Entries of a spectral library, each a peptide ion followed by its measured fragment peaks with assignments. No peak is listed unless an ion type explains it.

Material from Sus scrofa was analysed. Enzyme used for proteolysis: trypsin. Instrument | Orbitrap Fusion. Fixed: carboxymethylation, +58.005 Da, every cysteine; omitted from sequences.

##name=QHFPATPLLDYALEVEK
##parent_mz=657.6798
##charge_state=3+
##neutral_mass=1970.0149
m/z (Th)     INTENSITY    Ion
======================================
183.15       15           internal PL-CO
211.14       12           internal PL
381.19       40           b7-H2O 2+
413.19       29           b3
439.25       19           internal PLLD
504.27       32           y4
505.26       11           internal LLDY
617.36       23           y5
645.35       22           y11 2+
664.32       29           b6-H2O
682.34       35           b6
688.39       40           y6
851.45       38           y7
874.45       17           b8-H2O
892.46       40           b8
966.48       100          y8
1079.56      59           y9
$$$$
ID confidence: confident, 99%

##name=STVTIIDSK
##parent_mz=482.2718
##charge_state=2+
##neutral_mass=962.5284
m/z (Th)     INTENSITY    Ion
======================================
129.10       18           y1-H2O
130.09       6            y1-NH3
147.11       10           y1
161.09       28           a2
171.08       17           b2-H2O
173.13       14           internal TV-CO
183.11       5            internal TV-H2O
187.14       6            internal TI-CO
189.09       35           b2
201.12       18           internal TV
215.14       8            internal TI
216.13       6            y2-H2O
234.14       40           y2
270.15       27           b3-H2O
349.17       22           y3
371.19       9            b4-H2O
379.23       4            y7-H2O 2+
389.20       5            b4
443.25       4            internal TIID
462.26       33           y4
473.26       7            precursor-H2O 2+
484.28       4            b5-H2O
575.34       41           y5
676.39       100          y6
757.44       5            y7-H2O
775.46       51           y7
$$$$
ID confidence: confident, 99%